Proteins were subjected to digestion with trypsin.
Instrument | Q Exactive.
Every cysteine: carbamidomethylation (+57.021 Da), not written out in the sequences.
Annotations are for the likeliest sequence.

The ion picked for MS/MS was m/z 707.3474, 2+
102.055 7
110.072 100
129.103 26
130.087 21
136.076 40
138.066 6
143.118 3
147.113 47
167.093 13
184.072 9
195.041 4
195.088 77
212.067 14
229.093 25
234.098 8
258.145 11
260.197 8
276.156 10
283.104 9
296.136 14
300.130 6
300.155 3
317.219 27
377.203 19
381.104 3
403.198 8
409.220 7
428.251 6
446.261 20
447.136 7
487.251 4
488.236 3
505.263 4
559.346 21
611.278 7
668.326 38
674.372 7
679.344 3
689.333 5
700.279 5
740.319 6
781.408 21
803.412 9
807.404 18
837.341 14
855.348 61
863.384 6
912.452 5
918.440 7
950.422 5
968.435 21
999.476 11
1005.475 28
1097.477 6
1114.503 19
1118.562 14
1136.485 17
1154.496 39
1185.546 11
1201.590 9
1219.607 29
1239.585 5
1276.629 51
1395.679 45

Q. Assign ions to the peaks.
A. {"y1": 147.11, "y2": 260.20, "y3": 317.22, "y4": 446.26, "y5": 559.35, "y6": 674.37, "y7": 803.41, "y8": 918.44, "y9": 1005.48, "y10": 1118.56, "y11": 1219.61, "y12": 1276.63, "b2": 195.09, "b3": 296.14, "b4": 409.22, "b6": 611.28, "b7": 740.32, "b8": 855.35, "b9": 968.44, "b10": 1097.48, "b11": 1154.50, "y1-H2O": 129.10, "y1-NH3": 130.09, "y4-H2O": 428.25, "y11-H2O": 1201.59, "b8-H2O": 837.34, "b9-H2O": 950.42, "b11-H2O": 1136.49, "a2": 167.09, "internal IEG": 300.16, "internal SDED": 447.14, "imm. E": 102.06, "imm. H": 110.07}

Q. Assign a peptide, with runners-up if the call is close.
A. HGTLSDEDIEGIK
Estimated confidence: 99%
Looks chimeric with: NNADSMIYQTEK (2+, m/z 707.32): b2 229.09, y2 276.16, b3 300.13, y3 377.20, y4 505.26, y5 668.33, y6 781.41, y7 912.45, y8 999.48, y9 1114.50, y10 1185.55